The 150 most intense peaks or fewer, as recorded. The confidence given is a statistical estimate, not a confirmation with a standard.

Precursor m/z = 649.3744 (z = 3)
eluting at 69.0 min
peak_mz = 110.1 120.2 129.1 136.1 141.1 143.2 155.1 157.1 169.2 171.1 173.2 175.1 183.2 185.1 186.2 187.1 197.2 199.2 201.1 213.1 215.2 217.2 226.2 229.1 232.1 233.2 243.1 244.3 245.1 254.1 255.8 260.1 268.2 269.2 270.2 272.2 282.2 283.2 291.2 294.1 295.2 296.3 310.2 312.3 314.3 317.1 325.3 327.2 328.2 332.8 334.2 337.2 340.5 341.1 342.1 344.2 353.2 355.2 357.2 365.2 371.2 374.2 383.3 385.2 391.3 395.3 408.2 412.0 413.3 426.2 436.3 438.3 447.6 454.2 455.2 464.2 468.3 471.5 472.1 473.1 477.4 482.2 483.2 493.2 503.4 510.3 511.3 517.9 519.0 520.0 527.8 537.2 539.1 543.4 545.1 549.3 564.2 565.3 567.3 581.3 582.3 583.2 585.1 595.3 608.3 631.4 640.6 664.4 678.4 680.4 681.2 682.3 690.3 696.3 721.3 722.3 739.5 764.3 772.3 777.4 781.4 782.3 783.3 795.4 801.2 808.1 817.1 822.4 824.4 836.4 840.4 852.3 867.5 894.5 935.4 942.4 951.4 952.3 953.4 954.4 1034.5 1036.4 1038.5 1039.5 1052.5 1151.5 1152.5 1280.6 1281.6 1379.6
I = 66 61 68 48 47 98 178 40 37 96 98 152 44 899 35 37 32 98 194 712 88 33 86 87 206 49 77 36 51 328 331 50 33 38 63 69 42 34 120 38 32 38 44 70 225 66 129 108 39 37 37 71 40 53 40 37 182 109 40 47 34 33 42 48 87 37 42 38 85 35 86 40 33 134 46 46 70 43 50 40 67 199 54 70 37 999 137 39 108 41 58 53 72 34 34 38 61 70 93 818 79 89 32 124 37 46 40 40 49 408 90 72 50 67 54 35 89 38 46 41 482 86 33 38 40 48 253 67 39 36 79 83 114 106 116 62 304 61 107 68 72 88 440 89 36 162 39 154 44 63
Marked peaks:
175.1 y_1 +R
413.3 y_3 +TH
510.3 y_4 +P
255.8 y_4^2
581.3 y_5 +A
291.2 y_5^2
680.4 y_6 +V
781.4 y_7 +T
391.3 y_7^2
894.5 y_8 +L
951.4 y_9 +G
1038.5 y_10 +S
1151.5 y_11 +L
1280.6 y_12 +E
690.3 y_13^2 +V
817.1 y_16^2 +PGV
867.5 y_17^2 +T
213.1 b_2 +LV
314.3 b_3 +T
468.3 b_5 +PG
567.3 b_6 +V
795.4 b_8 +VE
583.2 b_12^2
294.1 y_2-18
764.3 y_7-17
777.4 b_8-18
185.1 a_2
110.1 immonium H
511.3 y_4 iso1
582.3 y_5 iso1
681.2 y_6 iso1
782.3 y_7 iso1
952.3 y_9 iso1
1039.5 y_10 iso1
1152.5 y_11 iso1
1281.6 y_12 iso1
Top hit: LVTPGVVELSGLTVAPTHR
Certainty: near certain
Elemental formula: C87H148N24O26; Calculated mass: 1945.0997 Da; Precursor error: +0.9 ppm; Backbone bonds with an ion: 15 of 18; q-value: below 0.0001; Protein match: Putative GCN5-related N-acetyltransferase (SPN3US_0104, G5DEJ7); Protein positions: 214-232; Organism: Salmonella phage; Observed mass: 1945.101 Da

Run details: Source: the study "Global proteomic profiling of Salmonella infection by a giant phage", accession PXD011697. The sample was obtained from Salmonella phage SPN3US. The sample: material: cells; medium: M9CA medium with glucose. The proteins were cleaved with trypsin. MS instrument: Orbitrap Fusion Lumos. MS2 resolution: low (0.5 m/z tolerance).